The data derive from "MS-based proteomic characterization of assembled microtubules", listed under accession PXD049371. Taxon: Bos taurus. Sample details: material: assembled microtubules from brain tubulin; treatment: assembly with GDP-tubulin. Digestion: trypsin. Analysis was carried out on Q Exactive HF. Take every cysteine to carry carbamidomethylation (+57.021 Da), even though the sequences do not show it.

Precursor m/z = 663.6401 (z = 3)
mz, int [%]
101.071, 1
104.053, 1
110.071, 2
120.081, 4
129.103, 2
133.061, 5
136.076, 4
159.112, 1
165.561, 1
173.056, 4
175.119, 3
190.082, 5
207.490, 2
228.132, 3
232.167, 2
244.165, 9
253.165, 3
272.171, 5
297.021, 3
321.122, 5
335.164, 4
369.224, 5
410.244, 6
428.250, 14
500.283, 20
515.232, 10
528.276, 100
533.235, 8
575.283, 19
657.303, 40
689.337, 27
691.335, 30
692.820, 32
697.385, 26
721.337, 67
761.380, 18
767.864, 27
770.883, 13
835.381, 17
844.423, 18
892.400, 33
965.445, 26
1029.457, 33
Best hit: M(ox)RECISVHVGQAGVQMGN [0.99]
Calculated monoisotopic mass: 1987.9026 Da | Explained intensity: 37% | Source protein: Tubulin alpha-4A chain (TUBA4A, P81948)
Fragment matches: 133.061 y1 | 190.082 y2 | 321.122 y3 | 892.400 b7 | 1029.457 b8 | 515.232 b8(2+) | 657.303 b11(2+) | 692.820 b12(2+) | 721.337 b13(2+) | 173.056 y2-NH3 | 228.132 int AGV | 101.071 immonium Q | 104.053 immonium M | 110.071 immonium H